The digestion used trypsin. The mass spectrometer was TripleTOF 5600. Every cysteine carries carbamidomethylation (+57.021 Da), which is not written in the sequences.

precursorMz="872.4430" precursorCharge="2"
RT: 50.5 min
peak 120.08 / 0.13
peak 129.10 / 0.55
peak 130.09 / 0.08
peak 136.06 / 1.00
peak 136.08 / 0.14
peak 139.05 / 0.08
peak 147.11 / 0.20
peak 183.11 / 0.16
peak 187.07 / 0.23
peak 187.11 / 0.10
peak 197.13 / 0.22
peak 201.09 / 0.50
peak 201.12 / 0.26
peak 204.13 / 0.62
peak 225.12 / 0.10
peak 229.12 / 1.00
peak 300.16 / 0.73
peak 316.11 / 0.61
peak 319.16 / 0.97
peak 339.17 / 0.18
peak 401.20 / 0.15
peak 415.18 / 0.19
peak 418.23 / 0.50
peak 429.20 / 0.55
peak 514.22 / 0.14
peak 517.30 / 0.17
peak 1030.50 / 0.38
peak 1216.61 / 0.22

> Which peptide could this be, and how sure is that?
LDAEVSVDGNNLVVN(+0.98)GK
Confidence: secure

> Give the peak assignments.
- y1-H2O, 129.10
- y1-NH3, 130.09
- y1, 147.11
- internal-DA, 187.07
- y2-NH3, 187.11
- internal-AE, 201.09
- a2, 201.12
- y2, 204.13
- b2, 229.12
- b3, 300.16
- internal-DAE, 316.11
- y3, 319.16
- y4-NH3, 401.20
- internal-DAEV, 415.18
- y4, 418.23
- b4, 429.20
- y5, 517.30